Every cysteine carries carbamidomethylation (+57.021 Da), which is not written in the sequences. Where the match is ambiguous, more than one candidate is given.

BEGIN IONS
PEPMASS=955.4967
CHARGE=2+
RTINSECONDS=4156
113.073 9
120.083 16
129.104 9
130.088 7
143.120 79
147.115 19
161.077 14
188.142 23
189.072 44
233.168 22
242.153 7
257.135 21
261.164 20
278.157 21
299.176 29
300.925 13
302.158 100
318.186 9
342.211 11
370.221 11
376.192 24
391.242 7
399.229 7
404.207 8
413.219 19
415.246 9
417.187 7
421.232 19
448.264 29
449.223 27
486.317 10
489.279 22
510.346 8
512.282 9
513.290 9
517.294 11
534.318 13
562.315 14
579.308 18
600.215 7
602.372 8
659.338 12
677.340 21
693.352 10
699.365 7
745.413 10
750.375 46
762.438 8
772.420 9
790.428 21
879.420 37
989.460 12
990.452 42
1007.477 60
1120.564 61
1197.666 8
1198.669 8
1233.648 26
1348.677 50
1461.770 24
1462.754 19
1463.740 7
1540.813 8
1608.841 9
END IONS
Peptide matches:
1. GMLFLDLIQEGNMGLMK [99%]
Mods: none | Molecular formula: C84H140N20O24S3 | Error: +14.5 ppm | Matched intensity: 69% | Bond coverage: 15 of 16 | Source protein: RNA polymerase sigma factor SigA (sigA, A0A1D2LHL7) | Position in protein: 148-164 | Organism: Brochothrix thermosphacta
Annotated peaks:
- 120.083: Imm-F
- 129.104: y1-H2O
- 130.088: y1-NH3
- 147.115: y1
- 161.077: a2
- 189.072: b2
- 233.168: internal LF-CO
- 242.153: internal IQ
- 261.164: internal LF
- 278.157: y2
- 302.158: b3
- 376.192: internal FLD
- 391.242: y3
- 421.232: a4
- 448.264: y4
- 449.223: b4
- 489.279: internal LFLD
- 534.318: a5
- 562.315: b5
- 579.308: y5
- 659.338: b6-H2O
- 677.340: b6
- 693.352: y6
- 750.375: y7
- 772.420: b7-H2O
- 790.428: b7
- 879.420: y8
- 989.460: y9-H2O
- 990.452: y9-NH3
- 1007.477: y9
- 1120.564: y10
- 1233.648: y11
- 1348.677: y12
- 1461.770: y13
- 1608.841: y14

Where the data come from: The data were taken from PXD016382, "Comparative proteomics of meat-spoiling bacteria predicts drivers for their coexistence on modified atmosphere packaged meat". Conditions of this sample: material: bacterial cells; medium: meat simulation medium; time: exponential growth phase. Digestion of the proteins employed trypsin. Setup: Q Exactive HF-X, HCD.